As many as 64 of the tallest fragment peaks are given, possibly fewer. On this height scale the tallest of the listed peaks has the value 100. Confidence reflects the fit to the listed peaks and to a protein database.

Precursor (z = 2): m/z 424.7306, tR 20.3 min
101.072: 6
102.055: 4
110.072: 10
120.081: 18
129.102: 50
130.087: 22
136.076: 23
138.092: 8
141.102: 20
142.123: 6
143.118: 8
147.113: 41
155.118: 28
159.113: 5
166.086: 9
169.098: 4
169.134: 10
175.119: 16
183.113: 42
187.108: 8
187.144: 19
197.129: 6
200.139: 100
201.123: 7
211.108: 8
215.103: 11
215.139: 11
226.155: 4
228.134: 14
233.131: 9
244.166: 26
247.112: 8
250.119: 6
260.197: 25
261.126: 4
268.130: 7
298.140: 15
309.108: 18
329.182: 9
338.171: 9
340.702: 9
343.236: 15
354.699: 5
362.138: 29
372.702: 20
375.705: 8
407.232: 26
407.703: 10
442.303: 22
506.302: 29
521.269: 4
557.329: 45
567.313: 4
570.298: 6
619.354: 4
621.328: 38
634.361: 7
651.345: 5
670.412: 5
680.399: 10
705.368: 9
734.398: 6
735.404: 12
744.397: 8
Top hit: NLDVM[Oxidation]IK
Reliability: very strong
Other possibilities: none in contention
Mods: oxidation on M5; Chemical formula: C36H65N9O12S; Calculated mass: 847.4473 Da; Precursor mass error: -0.8 ppm; Bonds covered: 5 of 6; Residues the ladder does not order: N1-L2
Fragment ions: y1-H2O at 129.102, y1-NH3 at 130.087, y1 at 147.113, a2 at 200.139, b2-NH3 at 211.108, b2 at 228.134, y2 at 260.197, y3-CH4SO at 343.236, int. DVM[Oxidation] at 362.138, y3 at 407.232, y4-CH4SO at 442.303, y4 at 506.302, y5-CH4SO at 557.329, y5 at 621.328, y6-CH4SO at 670.412

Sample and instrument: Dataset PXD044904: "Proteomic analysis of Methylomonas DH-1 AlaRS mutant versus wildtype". Sample species: Methylomonas sp. Experimental condition: strain: DH-1; material: cells; medium: nitrate mineral salts medium with 20% methane. Proteolysis: trypsin. Fragmentation: HCD; instrument: Q Exactive Plus.